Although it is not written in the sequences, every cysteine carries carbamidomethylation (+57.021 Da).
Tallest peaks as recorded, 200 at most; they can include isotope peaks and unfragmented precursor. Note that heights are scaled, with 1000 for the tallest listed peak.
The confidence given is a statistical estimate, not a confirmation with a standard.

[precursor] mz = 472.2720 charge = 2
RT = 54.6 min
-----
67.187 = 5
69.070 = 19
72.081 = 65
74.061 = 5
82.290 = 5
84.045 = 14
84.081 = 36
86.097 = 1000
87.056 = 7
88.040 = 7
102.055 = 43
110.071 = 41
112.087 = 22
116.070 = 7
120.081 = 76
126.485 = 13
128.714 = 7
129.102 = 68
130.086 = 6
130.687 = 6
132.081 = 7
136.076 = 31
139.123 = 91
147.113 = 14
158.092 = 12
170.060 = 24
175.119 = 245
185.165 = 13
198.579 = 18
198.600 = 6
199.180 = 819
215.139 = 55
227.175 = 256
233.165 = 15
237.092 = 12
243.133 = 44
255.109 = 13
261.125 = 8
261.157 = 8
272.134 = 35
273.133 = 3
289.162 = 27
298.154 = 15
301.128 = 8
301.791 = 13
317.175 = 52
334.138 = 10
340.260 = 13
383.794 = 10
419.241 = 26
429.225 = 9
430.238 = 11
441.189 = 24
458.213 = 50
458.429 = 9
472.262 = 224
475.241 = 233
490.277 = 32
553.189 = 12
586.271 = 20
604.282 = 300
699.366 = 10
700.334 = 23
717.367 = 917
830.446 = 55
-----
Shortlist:
  LILEWNR (99%)
Mods: none
Precursor mass error: +0.8 ppm
Bond coverage: 6 of 6
Neutral mass: 942.529 Da
Marked peaks: imm. E-H2O at 84.05; imm. L/I at 86.10; imm. N at 87.06; imm. E at 102.06; imm. R-NH3 at 112.09; y1-NH3 at 158.09; y1 at 175.12; a2 at 199.18; internal-LE-CO at 215.14; b2 at 227.18; internal-LE at 243.13; y2-NH3 at 272.13; internal-WN-CO at 273.13; y2 at 289.16; internal-WN at 301.13; b3 at 340.26; y3-NH3 at 458.21; y3 at 475.24; y4-H2O at 586.27; y4 at 604.28; y5-NH3 at 700.33; y5 at 717.37; y6 at 830.45

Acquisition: Species: Sordaria macrospora. Conditions of this sample: strain: R19027 (wild type); genotype: wild type; genome: PRJNA391581; material: mycelium; time: 7 days; medium: BMM liquid medium; method: trypsin digestion, pH 8. Proteins were proteolysed with trypsin.